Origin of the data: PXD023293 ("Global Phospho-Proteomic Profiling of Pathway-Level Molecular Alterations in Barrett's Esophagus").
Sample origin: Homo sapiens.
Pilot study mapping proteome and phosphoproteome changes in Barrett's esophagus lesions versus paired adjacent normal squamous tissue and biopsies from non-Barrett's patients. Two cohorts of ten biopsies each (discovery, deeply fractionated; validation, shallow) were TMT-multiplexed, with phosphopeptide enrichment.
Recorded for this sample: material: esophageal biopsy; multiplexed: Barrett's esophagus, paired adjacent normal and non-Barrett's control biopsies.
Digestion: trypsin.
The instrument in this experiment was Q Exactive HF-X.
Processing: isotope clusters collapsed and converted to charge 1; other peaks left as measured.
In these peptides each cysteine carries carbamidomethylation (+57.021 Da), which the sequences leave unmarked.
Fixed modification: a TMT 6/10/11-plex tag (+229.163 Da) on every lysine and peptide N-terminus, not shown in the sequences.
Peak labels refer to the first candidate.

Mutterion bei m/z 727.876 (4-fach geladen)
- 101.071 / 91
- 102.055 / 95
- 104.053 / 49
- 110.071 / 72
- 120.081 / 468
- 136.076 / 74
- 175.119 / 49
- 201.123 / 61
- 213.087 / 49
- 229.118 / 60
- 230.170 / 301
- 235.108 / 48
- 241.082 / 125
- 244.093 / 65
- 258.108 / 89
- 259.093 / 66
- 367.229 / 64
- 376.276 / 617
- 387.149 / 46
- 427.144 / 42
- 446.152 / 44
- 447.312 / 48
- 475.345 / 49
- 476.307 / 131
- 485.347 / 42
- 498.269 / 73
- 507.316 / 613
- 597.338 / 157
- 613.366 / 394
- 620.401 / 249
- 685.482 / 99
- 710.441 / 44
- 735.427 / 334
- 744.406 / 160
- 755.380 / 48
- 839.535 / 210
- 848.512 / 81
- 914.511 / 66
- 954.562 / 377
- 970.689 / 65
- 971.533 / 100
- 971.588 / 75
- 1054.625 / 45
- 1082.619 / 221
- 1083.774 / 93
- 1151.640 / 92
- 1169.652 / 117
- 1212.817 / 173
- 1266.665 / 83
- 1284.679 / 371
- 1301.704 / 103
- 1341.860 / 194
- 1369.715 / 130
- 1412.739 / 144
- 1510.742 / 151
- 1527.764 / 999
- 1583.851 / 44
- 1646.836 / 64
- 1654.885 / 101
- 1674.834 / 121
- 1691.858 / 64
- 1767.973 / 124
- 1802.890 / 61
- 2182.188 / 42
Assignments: 376.28 is y(1) | 507.32 is y(2) | 620.40 is y(3) | 735.43 is y(4) | 848.51 is y(5) | 476.31 is b(2) | 613.37 is b(3) | 839.54 is b(5) | 954.56 is b(6) | 1082.62 is b(7) | 1169.65 is b(8) | 1284.68 is b(9) | 1412.74 is b(10) | 1527.76 is b(11) | 1674.83 is b(12) | 1802.89 is b(13) | 1151.64 is b(8)-H2O | 1266.67 is b(9)-H2O | 1510.74 is b(11)-NH3 | 755.38 is b(11)-H2O 2+ | 1054.63 is a(7) | 1646.84 is a(12) | 201.12 is LD-CO internal | 229.12 is LD internal | 241.08 is EE-H2O internal | 244.09 is DQ internal | 258.11 is QE internal | 259.09 is EE internal | 387.15 is QEE internal | 446.15 is DQSD internal | 101.07 is Q immonium | 102.06 is E immonium | 104.05 is M immonium | 110.07 is H immonium | 120.08 is F immonium | 230.17 is tag ion
Sequence: FVHLLDQSDQDFQEELDLMK, almost certain
Mods: only the fixed ones; Formula: C124[13C]8H204N28[15N]2O41S; Intensity explained: 75%; Bonds covered: 16 of 19; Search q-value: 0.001; Source protein: Ras GTPase-activating-like protein IQGAP1 (IQGAP1, P46940); Residues: 872-891